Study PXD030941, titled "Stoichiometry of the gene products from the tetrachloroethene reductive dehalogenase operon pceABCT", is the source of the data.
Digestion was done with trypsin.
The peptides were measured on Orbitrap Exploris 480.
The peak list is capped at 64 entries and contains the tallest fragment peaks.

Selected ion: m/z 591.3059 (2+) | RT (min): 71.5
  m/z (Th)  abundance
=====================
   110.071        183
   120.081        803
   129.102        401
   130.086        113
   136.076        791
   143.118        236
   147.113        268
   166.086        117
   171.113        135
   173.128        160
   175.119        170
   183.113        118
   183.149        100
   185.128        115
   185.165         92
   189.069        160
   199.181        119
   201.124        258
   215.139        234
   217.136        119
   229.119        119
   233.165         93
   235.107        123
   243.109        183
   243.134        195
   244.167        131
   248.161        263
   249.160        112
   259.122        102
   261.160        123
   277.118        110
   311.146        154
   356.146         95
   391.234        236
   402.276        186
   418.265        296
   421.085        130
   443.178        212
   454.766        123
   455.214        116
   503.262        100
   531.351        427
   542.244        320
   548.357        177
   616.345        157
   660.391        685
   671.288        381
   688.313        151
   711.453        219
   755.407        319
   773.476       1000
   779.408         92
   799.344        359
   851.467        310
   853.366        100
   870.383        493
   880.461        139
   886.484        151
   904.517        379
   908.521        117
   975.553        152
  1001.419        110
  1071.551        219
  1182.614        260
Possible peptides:
- MGLTYLFISH, probable
PTMs: none
Chemical formula: C56H84N12O14S
Calculated mass: 1180.5951 Da
Explained intensity: 18%
Bond coverage: 6 of 9
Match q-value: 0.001
Neutral mass: 1180.597 Da
Residues the ladder does not order: M1-G2, F7-I8, S9-H10
What each peak is:
| m/z | ion |
|---|---|
| 110.071 | imm(H) |
| 120.081 | imm(F) |
| 136.076 | imm(Y) |
| 189.069 | b2 |
| 243.109 | y2 |
| 503.262 | y4 |
| 616.345 | y5 |
| 779.408 | y6 |
| 880.461 | y7 |